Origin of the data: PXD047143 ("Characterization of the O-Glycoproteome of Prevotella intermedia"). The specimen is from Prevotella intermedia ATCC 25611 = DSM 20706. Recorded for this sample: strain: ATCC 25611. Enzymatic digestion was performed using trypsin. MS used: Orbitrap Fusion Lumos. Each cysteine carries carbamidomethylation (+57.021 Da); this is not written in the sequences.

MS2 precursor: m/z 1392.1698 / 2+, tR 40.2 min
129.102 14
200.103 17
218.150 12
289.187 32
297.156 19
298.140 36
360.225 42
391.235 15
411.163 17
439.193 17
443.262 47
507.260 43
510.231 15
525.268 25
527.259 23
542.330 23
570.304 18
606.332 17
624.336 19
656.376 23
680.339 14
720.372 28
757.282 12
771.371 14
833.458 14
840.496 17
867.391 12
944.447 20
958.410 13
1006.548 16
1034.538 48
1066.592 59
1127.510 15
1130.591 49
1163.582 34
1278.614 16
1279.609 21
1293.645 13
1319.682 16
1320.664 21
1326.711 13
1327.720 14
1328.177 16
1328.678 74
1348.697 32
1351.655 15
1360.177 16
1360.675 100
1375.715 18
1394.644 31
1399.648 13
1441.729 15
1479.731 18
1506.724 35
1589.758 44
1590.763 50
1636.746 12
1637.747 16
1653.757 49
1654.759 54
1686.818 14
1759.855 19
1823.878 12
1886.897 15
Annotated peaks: 218.150 [y2 +AK], 289.187 [y3 +A], 360.225 [y4 +A], 507.260 [y5 +M(ox)], 606.332 [y6 +V], 720.372 [y7 +N], 833.458 [y8 +L], 1130.591 [y11 +PEA], 200.103 [b2 +AQ], 527.259 [b6], 1034.538 [b11], 1163.582 [b12 +E], 1278.614 [b13 +D], 1506.724 [b15 +DL], 1653.757 [b16 +M(ox)], 129.102 [y1-H2O], 443.262 [y5-CH4SO], 542.330 [y6-CH4SO], 656.376 [y7-CH4SO], 840.496 [y9-CH4SO], 1066.592 [y11-CH4SO], 1326.711 [y13-CH4SO], 1441.729 [y14-CH4SO], 411.163 [b5-NH3], 510.231 [b6-NH3], 680.339 [b8-NH3], 1589.758 [b16-CH4SO], 1636.746 [b16-NH3], 1686.818 [b17-CH4SO], 867.391 [b17-NH3++], 1886.897 [b19-CH4SO], 1006.548 [a11], 1360.177 [parent-CH4SO++], 298.140 [int(PEA)], 525.268 [int(PEALN)], 624.336 [int(PEALNV)], 1279.609 [b13 iso1], 1327.720 [y13-CH4SO iso1], 1590.763 [b16-CH4SO iso1], 1637.747 [b16-NH3 iso1], 1654.759 [b16 iso1]
Match: AQGGNVGLSLHEDDLM(ox)PEALNVM(ox)AAAK
Certainty: 99%
PTMs: oxidation on M16 and oxidation on M23 | Formula: C116H191N33O42S2 | Error: -0.6 ppm | Backbone bonds with an ion: 14 of 26 | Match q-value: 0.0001 | Protein: Phosphoglycerate kinase (pgk, A0A2D3L615) | Residues: 248-274 | Taxon: Prevotella intermedia | Order not fixed by the main ion series: A1-Q2, G3-V6, G7-H11, D14-L15, P17-A19, A26-K27